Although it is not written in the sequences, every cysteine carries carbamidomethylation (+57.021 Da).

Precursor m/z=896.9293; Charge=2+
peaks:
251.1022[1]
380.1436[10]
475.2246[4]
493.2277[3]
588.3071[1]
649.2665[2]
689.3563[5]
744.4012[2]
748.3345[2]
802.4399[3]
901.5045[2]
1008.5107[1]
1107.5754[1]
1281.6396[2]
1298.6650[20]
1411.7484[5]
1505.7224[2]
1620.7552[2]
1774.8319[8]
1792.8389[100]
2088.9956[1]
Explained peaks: y(11) 1281.6396, y(13) +HS 1505.7224, y(14) +D 1620.7552, b(6) 649.2665, b(7) +V 748.3345, precursor 1792.8389
Sequence: TADHSHVFTFGGYTPR (good, 90%)
Modifications: none | Error: +6.2 ppm | Share of listed intensity explained: 62% | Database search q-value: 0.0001 | Cleavage: one end was not made by the enzyme | Order taken from the database: T1-A2, H4-S5, F8-R16

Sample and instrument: Biological source: Mus musculus. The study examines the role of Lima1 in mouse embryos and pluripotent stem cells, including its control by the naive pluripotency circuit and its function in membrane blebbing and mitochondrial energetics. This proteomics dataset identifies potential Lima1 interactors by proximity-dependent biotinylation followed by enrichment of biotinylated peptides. Recorded for this sample: treatment: proximity-dependent biotinylation of Lima1 interactors; extract: anti-biotin antibody enrichment of biotinylated peptides. Enzymatic digestion was performed using trypsin. Mass spectrometer used: timsTOF Pro. The peak lists were processed by MaxQuant, which moves fragments of known charge to their 1+ m/z.